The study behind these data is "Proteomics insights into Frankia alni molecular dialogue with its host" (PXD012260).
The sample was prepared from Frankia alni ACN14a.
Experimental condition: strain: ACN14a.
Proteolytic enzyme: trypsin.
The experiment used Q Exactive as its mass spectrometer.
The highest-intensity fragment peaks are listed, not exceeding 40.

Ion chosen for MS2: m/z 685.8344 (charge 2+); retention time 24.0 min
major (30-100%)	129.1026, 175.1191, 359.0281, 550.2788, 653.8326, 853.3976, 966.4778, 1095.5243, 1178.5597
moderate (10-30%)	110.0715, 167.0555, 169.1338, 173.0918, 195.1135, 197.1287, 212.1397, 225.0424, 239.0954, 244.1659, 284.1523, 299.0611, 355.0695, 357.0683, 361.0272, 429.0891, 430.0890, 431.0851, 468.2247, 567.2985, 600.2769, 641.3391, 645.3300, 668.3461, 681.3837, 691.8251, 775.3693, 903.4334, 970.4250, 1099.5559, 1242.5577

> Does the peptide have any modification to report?
Yes. To be listed: oxidation on M2 and carbamidomethylation on C6.

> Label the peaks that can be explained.
175.1191 (y1 +R); 853.3976 (y7); 966.4778 (y8 +I); 1095.5243 (y9 +E); 1242.5577 (y10 +M[+15.9949]); 1178.5597 (y10-CH4SO); 212.1397 (b2-CH4SO); 653.8326 (p-CH4SO^2+)

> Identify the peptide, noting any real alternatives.
KM[+15.9949]EIGC[+57.0215]YQGLR [0.99]